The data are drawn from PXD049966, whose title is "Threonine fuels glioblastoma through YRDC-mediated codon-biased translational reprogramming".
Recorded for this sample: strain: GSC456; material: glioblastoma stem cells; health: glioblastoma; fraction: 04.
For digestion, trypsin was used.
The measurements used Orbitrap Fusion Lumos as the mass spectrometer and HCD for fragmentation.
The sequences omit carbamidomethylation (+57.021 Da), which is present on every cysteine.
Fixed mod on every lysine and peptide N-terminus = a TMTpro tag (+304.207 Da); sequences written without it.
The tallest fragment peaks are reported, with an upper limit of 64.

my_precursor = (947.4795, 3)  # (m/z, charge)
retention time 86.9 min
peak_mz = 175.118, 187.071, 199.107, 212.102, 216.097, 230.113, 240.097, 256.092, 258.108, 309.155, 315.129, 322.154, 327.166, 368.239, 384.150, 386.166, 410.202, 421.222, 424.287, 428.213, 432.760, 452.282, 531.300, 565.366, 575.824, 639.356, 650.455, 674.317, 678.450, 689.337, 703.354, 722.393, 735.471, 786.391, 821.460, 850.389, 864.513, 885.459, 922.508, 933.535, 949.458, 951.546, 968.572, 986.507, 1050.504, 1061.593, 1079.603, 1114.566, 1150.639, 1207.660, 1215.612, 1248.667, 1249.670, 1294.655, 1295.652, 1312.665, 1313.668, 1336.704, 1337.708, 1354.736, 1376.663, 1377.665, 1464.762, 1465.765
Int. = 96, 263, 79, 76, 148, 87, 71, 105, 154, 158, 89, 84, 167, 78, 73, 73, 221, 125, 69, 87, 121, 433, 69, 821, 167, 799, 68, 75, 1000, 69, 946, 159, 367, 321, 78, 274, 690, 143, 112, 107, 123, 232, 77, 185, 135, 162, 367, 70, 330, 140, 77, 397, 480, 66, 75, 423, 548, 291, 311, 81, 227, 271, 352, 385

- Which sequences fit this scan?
  FIIGESQAGEQPTQTVM(+15.99)PGQVM(+15.99)R (prob. 0.99)

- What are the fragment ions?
  678.45 b3; 703.35 y6; 565.37 b2; 639.36 y6-CH4SO; 864.51 b5; 1313.67 y12-CH4SO iso1; 452.28 b1; 1312.67 y12-CH4SO; 1465.77 b11 iso1; 735.47 b4; 1079.60 b7; 1464.76 b11; 1150.64 b8; 786.39 y7-CH4SO; 1337.71 b10 iso1; 1336.70 b10; 850.39 y7; 1377.67 y12 iso1; 187.07 int GE; 951.55 b6; 1376.66 y12; 986.51 y9-CH4SO; 327.17 int QPT; 1061.59 b7-H2O; 309.16 int QPT-H2O; 258.11 int EQ; 216.10 int SQ; 885.46 y8-CH4SO; 1207.66 b9; 1050.50 y9; 421.22 y3; 949.46 y8; 933.54 b6-H2O; 175.12 y1; 315.13 int GEQ; 428.21 int PTQT; 230.11 int TQ; 322.15 y2; 199.11 int PT; 1215.61 y11-CH4SO; 212.10 int TQ-H2O; 674.32 int PTQTVM(+15.99); 386.17 int QAGE; 240.10 int EQ-H2O; 1114.57 y10-CH4SO; 424.29 a1; 650.46 a3

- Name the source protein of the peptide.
  Gephyrin (GPHN, Q9NQX3), residues 388 to 410.

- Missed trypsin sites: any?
  Count: 0.